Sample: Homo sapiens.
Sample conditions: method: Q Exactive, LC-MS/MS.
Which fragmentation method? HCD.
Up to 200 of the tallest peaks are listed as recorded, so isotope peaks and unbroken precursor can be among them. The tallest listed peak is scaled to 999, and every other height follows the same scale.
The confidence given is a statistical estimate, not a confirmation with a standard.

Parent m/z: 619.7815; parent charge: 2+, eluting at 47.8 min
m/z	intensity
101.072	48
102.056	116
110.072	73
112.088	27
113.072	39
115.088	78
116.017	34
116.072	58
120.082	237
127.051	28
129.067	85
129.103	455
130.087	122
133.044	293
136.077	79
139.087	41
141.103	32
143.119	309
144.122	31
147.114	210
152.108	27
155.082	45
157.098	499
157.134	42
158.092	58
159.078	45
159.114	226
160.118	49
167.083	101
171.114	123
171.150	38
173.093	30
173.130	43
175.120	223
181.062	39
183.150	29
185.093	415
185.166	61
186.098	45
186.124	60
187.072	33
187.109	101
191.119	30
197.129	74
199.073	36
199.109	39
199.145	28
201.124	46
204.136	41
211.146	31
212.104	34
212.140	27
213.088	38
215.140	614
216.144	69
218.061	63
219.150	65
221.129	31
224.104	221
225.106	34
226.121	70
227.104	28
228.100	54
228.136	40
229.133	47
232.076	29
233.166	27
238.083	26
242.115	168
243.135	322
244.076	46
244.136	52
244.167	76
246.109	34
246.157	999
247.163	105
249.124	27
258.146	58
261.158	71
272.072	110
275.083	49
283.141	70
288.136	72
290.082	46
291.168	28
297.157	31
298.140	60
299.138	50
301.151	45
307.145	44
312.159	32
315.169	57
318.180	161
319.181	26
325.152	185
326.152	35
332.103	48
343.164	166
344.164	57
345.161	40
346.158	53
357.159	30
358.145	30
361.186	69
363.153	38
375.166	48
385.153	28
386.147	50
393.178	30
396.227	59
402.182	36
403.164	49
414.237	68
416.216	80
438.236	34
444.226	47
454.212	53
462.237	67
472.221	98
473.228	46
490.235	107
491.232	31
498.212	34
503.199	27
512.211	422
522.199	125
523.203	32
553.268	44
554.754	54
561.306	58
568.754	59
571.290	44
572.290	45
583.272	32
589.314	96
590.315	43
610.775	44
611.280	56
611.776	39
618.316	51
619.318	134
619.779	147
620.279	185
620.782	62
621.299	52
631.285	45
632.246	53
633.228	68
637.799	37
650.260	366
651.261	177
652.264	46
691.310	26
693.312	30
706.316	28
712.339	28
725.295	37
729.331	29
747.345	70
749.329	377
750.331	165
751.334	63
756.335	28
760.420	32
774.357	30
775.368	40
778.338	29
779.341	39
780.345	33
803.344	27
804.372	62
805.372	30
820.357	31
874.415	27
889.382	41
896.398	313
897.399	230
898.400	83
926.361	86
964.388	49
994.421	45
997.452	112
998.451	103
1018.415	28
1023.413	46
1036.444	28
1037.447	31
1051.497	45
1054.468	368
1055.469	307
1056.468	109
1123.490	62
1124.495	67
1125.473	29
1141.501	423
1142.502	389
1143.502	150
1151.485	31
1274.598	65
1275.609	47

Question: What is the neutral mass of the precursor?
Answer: 1237.548 Da = 2 × (m/z − 1.00728).

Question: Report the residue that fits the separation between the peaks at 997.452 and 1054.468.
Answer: With a residue mass of 57.021, glycine (G) matches the gap of 57.016.

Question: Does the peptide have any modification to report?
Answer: Yep: deamidation on Q7 and carbamidomethylation on C8.

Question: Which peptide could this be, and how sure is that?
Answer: PSGTFVQ(deam)C(cam)DAR
Estimated confidence: almost certain
Alternatives: none

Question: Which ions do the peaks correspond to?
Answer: imm R-NH3 112.088; imm F 120.082; imm C(cam) 133.044; a2+ 157.098; y1-NH3+ 158.092; internal GT 159.078; b2-H2O+ 167.083; y1+ 175.120; b2+ 185.093; b2+ M+1 186.098; internal DA 187.072; internal TF-CO 221.129; b3-H2O+ 224.104; b3-H2O+ M+1 225.106; internal SGT-H2O 228.100; y2-NH3+ 229.133; b3+ 242.115; internal SGT 246.109; y2+ 246.157; y2+ M+1 247.163; internal TF 249.124; internal Q(deam)C(cam) 290.082; a4+ 315.169; b4-H2O+ 325.152; b4-H2O+ M+1 326.152; b4+ 343.164; b4+ M+1 344.164; y3+ 361.186; y6++ 375.166; internal SGTF 393.178; a5+ 462.237; b5-H2O+ 472.221; b5-H2O+ M+1 473.228; b5+ 490.235; b6-H2O+ 571.290; p-H2O++ 610.775; p-H2O++ M+1 611.280; p-H2O++ M+2 611.776; p++ 619.779; p++ M+1 620.279; p++ M+2 620.782; y5-H2O+ 632.246; y5-NH3+ 633.228; y5+ 650.260; y5+ M+1 651.261; y5+ M+2 652.264; y6+ 749.329; y6+ M+1 750.331; y6+ M+2 751.334; y7+ 896.398; y7+ M+1 897.399; y7+ M+2 898.400; y8+ 997.452; y8+ M+1 998.451; y9-NH3+ 1037.447; y9+ 1054.468; y9+ M+1 1055.469; y9+ M+2 1056.468; y10-H2O+ 1123.490; y10-H2O+ M+1 1124.495; y10+ 1141.501; y10+ M+1 1142.502; y10+ M+2 1143.502

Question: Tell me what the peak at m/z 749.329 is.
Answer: m/z 749.329 is assigned as y6+, that is, the last 6 residues (VQCDAR), charge 1+.